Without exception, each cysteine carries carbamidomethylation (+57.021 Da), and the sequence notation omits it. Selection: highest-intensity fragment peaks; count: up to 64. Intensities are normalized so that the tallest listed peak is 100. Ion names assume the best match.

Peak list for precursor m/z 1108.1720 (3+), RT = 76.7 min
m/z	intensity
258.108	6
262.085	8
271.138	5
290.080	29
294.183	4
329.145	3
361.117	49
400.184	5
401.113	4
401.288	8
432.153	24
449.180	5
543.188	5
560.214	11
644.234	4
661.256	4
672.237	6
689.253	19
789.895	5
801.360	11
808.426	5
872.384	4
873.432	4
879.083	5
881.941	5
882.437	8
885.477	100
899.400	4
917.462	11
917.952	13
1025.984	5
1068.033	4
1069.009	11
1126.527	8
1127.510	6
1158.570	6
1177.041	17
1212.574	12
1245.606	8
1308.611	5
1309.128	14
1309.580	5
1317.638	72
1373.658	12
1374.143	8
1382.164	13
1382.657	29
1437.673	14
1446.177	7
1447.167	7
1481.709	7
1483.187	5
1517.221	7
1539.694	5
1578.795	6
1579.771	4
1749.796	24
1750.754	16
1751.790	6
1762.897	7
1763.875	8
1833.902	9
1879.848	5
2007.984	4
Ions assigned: 401.288 y3 +LLR | 885.477 y8 | 1158.570 y11 +SAD | 1245.606 y12 +S | 1382.657 y13 +H | 1481.709 y14 +V | 1578.795 y15 +P | 789.895 y15^2+ | 1762.897 y17 +PS | 881.941 y17^2+ | 1833.902 y18 +A | 917.462 y18^2+ | 1069.009 y21^2+ +STD | 1126.527 y22^2+ +D | 1177.041 y23^2+ +T | 1212.574 y24^2+ +A | 1317.638 y26^2+ +PL | 1382.164 y27^2+ +E | 1446.177 y28^2+ +Q | 1517.221 y30^2+ +AA | 290.080 b2 +CE | 361.117 b3 +A | 432.153 b4 +A | 560.214 b5 +Q | 689.253 b6 +E | 899.400 b8 +PL | 873.432 y17-NH3^2+ | 1308.611 y26-H2O^2+ | 1309.128 y26-NH3^2+ | 1373.658 y27-NH3^2+ | 1437.673 y28-NH3^2+ | 543.188 b5-NH3 | 672.237 b6-NH3 | 262.085 a2 | 661.256 a6 | 258.108 QE internal | 271.138 AAQ internal | 329.145 AQE internal | 400.184 EAAQ internal | 882.437 y17^2+ 13C
Likeliest peptide: CEAAQEPLATDSTDAPSPVHSSADPGSQDLLR, 99%
PTMs: only the fixed ones | Elemental formula: C136H216N40O55S | Calculated monoisotopic mass: 3321.5055 Da | Backbone bonds with an ion: 18 of 31 | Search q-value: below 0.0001 | From protein: Torsin-1A-interacting protein 1 (LOC100755074, G3H7J2) | Species: Cricetulus griseus | Precursor neutral mass: 3321.494 Da | Stretches of unproven order: C1-E2, P7-L8, S12-D14, P16-S17, S22-D24, P25-D29, L30-R32

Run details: Sample: Cricetulus griseus. Recorded for this sample: strain: CHO-K1 (monoclonal antibody producing); material: cells; medium: SFM-II; treatment: temperature shift to 31 °C. The digest was prepared with trypsin. Precursors were fragmented using HCD; instrument: Orbitrap Eclipse.